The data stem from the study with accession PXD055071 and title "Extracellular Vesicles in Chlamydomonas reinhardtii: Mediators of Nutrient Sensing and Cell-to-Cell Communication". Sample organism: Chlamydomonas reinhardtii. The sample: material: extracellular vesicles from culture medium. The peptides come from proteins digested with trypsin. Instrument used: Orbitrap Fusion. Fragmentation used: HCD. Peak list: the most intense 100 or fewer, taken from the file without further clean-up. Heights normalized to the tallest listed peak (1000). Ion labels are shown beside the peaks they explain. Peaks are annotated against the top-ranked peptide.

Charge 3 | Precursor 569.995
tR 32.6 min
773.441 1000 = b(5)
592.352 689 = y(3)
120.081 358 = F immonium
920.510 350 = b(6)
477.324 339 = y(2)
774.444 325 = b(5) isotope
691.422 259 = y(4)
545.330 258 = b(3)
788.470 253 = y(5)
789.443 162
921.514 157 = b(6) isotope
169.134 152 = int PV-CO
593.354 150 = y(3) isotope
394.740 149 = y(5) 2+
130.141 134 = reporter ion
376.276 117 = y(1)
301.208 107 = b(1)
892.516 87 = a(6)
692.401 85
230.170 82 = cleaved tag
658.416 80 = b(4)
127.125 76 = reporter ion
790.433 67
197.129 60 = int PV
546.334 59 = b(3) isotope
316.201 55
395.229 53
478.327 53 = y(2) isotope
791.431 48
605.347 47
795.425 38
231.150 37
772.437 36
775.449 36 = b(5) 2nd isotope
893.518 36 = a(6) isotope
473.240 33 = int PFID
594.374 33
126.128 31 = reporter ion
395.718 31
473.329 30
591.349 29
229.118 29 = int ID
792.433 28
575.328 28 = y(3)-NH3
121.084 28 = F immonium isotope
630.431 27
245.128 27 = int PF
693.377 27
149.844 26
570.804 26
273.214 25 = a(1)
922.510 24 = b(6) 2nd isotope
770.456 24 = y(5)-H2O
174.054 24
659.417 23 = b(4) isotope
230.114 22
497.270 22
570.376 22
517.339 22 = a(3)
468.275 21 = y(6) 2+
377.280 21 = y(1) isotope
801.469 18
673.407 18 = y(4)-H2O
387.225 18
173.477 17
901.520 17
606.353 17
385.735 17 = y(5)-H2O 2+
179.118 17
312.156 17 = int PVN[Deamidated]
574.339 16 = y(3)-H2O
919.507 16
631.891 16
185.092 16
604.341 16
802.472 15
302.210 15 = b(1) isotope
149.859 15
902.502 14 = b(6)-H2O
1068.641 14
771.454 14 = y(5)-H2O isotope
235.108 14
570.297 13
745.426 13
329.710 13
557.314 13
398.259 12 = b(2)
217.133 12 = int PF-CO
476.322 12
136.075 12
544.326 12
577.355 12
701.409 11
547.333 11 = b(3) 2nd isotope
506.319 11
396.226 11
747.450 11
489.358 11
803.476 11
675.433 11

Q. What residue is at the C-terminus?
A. Lysine (K)

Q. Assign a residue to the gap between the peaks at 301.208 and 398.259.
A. A difference of 97.051 is observed; it matches proline (P), residue mass 97.053.

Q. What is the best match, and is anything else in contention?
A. [TMT6plex]-APFIDFPVN[Deamidated]TK[TMT6plex] 99%

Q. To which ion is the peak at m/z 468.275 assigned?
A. What appears at m/z 468.275 is y(6) 2+, namely the last 6 residues (FPVNTK), charge 2+.

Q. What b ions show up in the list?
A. b1, b2, b3, b4, b5 and b6.

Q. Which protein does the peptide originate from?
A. Apple domain-containing protein (CHLRE_09g397660v5, A0A2K3DER4), residues 212 to 222.

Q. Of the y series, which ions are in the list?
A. y1, y2, y3, y4, y5 and y6.